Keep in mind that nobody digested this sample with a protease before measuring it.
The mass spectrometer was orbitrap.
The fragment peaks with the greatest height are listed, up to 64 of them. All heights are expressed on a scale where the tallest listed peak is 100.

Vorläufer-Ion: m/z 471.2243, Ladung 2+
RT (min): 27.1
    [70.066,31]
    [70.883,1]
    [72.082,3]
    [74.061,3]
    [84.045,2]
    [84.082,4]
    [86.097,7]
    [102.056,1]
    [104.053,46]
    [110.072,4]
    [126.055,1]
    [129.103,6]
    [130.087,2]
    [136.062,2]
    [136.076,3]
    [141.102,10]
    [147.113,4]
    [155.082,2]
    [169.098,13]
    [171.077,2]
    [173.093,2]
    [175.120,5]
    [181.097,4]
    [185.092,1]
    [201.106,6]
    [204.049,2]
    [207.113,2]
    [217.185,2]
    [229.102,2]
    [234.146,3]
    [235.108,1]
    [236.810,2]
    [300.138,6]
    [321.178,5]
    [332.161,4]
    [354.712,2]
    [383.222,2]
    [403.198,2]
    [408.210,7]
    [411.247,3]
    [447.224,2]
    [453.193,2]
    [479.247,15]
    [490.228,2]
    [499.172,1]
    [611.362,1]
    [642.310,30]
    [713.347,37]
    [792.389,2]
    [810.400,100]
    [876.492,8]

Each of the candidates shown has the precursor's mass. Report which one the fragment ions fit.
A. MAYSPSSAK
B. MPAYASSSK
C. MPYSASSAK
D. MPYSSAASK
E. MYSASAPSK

B, which is MPAYASSSK. Series b and y, matched ions: 2 for A, 10 for B, 4 for C, 5 for D and 3 for E.

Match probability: 99%
Fragment matches: y8 = 810.400, Imm-M = 104.053, y7 = 713.347, Imm-P = 70.066, y6 = 642.310, y5 = 479.247, internal-PA = 169.098, internal-PA-CO = 141.102, y4 = 408.210, y1-H2O = 129.103, a2 = 201.106, b3 = 300.138, y3 = 321.178, internal-PAY = 332.161, y1 = 147.113, Imm-K-NH3 = 84.082, y2 = 234.146, Imm-Y = 136.076, internal-PAYA = 403.198, b2 = 229.102, internal-AY-CO = 207.113, y8-H2O = 792.389, y1-NH3 = 130.087, internal-PAYAS = 490.228, internal-AY = 235.108